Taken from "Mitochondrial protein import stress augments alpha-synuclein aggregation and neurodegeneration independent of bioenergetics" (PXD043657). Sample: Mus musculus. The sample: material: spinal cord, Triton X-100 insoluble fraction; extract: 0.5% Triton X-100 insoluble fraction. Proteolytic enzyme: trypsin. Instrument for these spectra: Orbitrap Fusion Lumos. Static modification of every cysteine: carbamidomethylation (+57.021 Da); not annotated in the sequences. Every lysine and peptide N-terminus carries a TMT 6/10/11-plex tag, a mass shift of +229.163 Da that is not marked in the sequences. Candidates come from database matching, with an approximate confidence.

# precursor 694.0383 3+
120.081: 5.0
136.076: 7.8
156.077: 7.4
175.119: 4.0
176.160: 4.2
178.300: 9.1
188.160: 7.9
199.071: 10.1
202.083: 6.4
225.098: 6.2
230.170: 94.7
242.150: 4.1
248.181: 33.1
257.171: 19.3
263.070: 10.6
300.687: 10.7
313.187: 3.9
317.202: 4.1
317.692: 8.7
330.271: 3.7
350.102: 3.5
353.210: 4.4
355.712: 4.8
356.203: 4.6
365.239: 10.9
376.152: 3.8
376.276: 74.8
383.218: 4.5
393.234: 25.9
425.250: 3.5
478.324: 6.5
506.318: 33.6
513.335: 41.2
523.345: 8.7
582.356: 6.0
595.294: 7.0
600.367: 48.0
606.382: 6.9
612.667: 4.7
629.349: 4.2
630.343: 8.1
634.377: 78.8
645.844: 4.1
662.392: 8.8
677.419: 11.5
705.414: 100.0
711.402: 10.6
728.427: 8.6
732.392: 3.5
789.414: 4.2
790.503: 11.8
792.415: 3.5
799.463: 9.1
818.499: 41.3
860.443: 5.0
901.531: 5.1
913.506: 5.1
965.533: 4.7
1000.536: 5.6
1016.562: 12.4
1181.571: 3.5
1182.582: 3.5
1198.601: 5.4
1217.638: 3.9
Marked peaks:
| m/z | ion |
|---|---|
| 136.076 | imm Y |
| 202.083 | SN internal |
| 225.098 | SH internal |
| 230.170 | cleaved tag |
| 242.150 | LQ internal |
| 257.171 | y2++ |
| 263.070 | M(ox)D internal |
| 300.687 | y3++ |
| 313.187 | LQA internal |
| 350.102 | M(ox)DS internal |
| 355.712 | y4-H2O++ |
| 356.203 | y4-NH3++ |
| 365.239 | a1 |
| 376.152 | IM(ox)D internal |
| 376.276 | y1 |
| 393.234 | b1 |
| 478.324 | a2 |
| 506.318 | b2 |
| 513.335 | y2 |
| 582.356 | y3-H2O |
| 600.367 | y3 |
| 606.382 | a3 |
| 634.377 | b3 |
| 677.419 | a4 |
| 705.414 | b4 |
| 711.402 | y4-NH3 |
| 728.427 | y4 |
| 790.503 | a5 |
| 799.463 | y5 |
| 818.499 | b5 |
| 901.531 | b6-CH4SO |
| 913.506 | y6 |
| 965.533 | b6 |
| 1000.536 | y7 |
| 1016.562 | b7-CH4SO |
| 1198.601 | y9-CH4SO |
| 1217.638 | b9-CH4SO |
Possible sequences:
* YLQAIM(ox)DSNAQSHK - almost certain
Matched intensity: 81%
Cleavages seen: 13 of 13
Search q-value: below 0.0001
Protein match: Phosphatidylinositol-3,5-bisphosphate 3-phosphatase MTMR2 (Mtmr2, Q9Z2D1)
Location: 302-315
Stretches of unproven order: none